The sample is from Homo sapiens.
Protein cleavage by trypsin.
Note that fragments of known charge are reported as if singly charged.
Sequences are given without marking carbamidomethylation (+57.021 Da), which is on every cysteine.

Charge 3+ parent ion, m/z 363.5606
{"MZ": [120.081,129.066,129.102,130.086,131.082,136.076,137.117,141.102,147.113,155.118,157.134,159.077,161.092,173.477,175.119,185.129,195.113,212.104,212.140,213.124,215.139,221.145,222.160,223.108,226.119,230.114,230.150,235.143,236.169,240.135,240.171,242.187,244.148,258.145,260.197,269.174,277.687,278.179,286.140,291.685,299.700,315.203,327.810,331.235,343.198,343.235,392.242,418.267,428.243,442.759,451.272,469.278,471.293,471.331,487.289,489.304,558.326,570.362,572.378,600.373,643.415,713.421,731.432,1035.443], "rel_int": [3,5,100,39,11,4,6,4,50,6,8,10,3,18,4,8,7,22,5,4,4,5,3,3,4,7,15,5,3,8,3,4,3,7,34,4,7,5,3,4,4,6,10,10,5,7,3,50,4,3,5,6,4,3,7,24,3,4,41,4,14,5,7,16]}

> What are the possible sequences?
TKKELASALK
Estimated confidence: very high, 99%

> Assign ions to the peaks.
  147.113 y1
  260.197 y2
  331.235 y3
  418.267 y4
  489.304 y5
  731.432 y7
  230.150 b2
  487.289 b4
  244.148 b4²⁺
  600.373 b5
  129.102 y1-H2O
  130.086 y1-NH3
  242.187 y2-H2O
  471.293 y5-H2O
  713.421 y7-H2O
  212.140 b2-H2O
  213.124 b2-NH3
  469.278 b4-H2O
  235.143 b4-H2O²⁺
  291.685 b5-H2O²⁺
  572.378 a5
  212.104 ASA-H2O internal
  230.114 ASA internal
  343.198 LASA internal